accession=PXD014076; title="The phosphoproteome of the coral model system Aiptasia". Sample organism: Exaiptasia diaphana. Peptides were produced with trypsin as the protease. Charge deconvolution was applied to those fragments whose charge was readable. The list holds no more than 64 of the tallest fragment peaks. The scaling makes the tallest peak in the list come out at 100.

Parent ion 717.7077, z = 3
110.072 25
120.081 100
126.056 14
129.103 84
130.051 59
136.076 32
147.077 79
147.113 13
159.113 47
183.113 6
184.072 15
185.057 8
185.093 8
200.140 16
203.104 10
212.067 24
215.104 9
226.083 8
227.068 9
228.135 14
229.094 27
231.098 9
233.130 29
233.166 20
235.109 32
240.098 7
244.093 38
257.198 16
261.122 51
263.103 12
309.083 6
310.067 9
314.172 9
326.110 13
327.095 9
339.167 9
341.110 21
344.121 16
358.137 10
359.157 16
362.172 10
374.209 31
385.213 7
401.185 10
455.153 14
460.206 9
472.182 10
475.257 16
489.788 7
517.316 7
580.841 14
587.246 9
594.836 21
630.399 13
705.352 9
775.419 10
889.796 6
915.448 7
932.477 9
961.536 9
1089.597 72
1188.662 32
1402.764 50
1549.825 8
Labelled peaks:
147.077 y1
261.122 y2
257.198 b2
129.103 b2²⁺
517.316 b4
630.399 b5
961.536 b8
1089.597 b9
1188.662 b10
594.836 b10²⁺
1402.764 b12
1549.825 b13
775.419 b13²⁺
130.051 y1-NH3
244.093 y2-NH3
358.137 y3-NH3
472.182 y4-NH3
185.093 TT-H2O internal
200.140 QV-CO internal
203.104 TT internal
215.104 VD internal
228.135 QV internal
229.094 NN internal
231.098 TE internal
235.109 DF-CO internal
263.103 DF internal
314.172 VVD internal
359.157 TEQ internal
362.172 VDF internal
374.209 PYL internal
460.206 TTEQ internal
475.257 PYLT internal
705.352 PYLTTE internal
120.081 F immonium
136.076 Y immonium
Sequence: KKPYLTTEQVVDFINNNQ (0.99)
Formula: C96H151N25O31
Calculated monoisotopic mass: 2150.1008 Da
Mass error: +0.2 ppm
Cleavages seen: 10 of 17
Taxon: Exaiptasia diaphana
Measured neutral mass: 2150.101 Da